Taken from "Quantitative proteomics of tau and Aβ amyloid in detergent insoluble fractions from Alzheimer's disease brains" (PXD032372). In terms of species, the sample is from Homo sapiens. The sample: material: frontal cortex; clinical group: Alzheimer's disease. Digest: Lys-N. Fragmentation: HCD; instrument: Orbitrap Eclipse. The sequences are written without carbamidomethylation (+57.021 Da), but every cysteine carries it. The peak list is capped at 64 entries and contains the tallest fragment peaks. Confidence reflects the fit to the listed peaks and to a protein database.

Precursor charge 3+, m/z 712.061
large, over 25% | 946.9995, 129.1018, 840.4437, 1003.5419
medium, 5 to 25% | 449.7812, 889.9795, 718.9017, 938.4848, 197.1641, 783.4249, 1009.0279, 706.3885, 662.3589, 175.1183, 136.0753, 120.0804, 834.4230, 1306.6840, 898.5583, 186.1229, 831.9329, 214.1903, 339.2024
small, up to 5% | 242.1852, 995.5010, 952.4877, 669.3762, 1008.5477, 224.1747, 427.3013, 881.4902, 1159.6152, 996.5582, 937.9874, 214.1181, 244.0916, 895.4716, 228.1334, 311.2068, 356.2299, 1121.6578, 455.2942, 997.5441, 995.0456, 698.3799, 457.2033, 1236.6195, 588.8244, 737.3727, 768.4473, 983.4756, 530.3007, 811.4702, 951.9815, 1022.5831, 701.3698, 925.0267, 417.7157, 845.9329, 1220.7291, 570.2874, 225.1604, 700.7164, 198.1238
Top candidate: KINVNEIFYDLVRQINR (99%)
Formula: C96H156N28O27
Monoisotopic mass: 2133.1695 Da
Observed mass: 2133.161 Da
Order not fixed by the main ion series: Y9-D10, L11-R13, Q14-N16
Interpreted peaks:
m/z 175.1183: y1
m/z 530.3007: y4
m/z 898.5583: y7
m/z 449.7812: y7++
m/z 588.8244: y9++
m/z 662.3589: y10++
m/z 718.9017: y11++
m/z 783.4249: y12++
m/z 840.4437: y13++
m/z 889.9795: y14++
m/z 946.9995: y15++
m/z 1003.5419: y16++
m/z 242.1852: b2
m/z 356.2299: b3
m/z 455.2942: b4
m/z 698.3799: b6
m/z 811.4702: b7
m/z 1236.6195: b10
m/z 669.3762: y5-NH3
m/z 768.4473: y6-NH3
m/z 996.5582: y8-NH3
m/z 1159.6152: y9-NH3
m/z 1306.6840: y10-NH3
m/z 831.9329: y13-NH3++
m/z 937.9874: y15-H2O++
m/z 938.4848: y15-NH3++
m/z 224.1747: b2-H2O
m/z 225.1604: b2-NH3
m/z 339.2024: b3-NH3
m/z 214.1903: a2
m/z 427.3013: a4
m/z 706.3885: precursor-NH3+++
m/z 186.1229: int(NV-CO)
m/z 214.1181: int(NV)
m/z 228.1334: int(IN)
m/z 244.0916: int(NE)
m/z 457.2033: int(NVNE)
m/z 120.0804: imm F
m/z 136.0753: imm Y